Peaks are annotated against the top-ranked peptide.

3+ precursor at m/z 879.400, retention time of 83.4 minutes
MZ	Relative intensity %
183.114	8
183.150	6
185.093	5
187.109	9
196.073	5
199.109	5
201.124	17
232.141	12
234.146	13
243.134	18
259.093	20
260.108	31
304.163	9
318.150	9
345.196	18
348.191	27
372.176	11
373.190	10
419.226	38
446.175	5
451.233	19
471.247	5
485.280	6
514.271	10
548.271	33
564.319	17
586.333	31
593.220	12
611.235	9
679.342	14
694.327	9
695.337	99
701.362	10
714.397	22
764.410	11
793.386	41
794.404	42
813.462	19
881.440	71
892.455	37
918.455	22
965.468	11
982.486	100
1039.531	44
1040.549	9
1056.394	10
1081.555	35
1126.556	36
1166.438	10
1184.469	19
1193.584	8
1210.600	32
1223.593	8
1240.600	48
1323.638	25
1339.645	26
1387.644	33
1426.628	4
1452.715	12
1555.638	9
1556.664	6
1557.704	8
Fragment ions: {"y2 +SK": 234.146, "y3 +N": 348.191, "y4 +A": 419.226, "y5 +E": 548.271, "y6 +F": 695.337, "y7 +V": 794.404, "y8 +S": 881.440, "y9 +T": 982.486, "y10 +V": 1081.555, "y11 +E": 1210.600, "y12 +E": 1339.645, "y13 +L": 1452.715, "b6": 611.235, "b11": 1056.394, "b12 +Q": 1184.469, "b15 +LEE": 1555.638, "y9-17": 965.468, "y11-17": 1193.584, "b6-18": 593.220, "internal VT-18": 183.114, "internal SV": 187.109, "internal VT": 201.124, "internal LE": 243.134, "internal EE": 259.093, "internal LEE": 372.176, "internal LEEV": 471.247}
Best hit: GSSYSESSEAAQLEEVTSVFEANSK
Confidence: high, 99%
Competing matches: none in contention
Share of listed intensity explained: 53% | Bond coverage: 14 of 24 | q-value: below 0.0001 | Source protein: Wings apart-like protein homolog (Wapl, Q65Z40)

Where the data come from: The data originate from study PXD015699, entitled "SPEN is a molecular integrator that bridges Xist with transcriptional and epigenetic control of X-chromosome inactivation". Derived from Mus musculus. The digesting enzyme was trypsin. For these measurements the instrument was Q Exactive HF-X and fragmentation was done by HCD.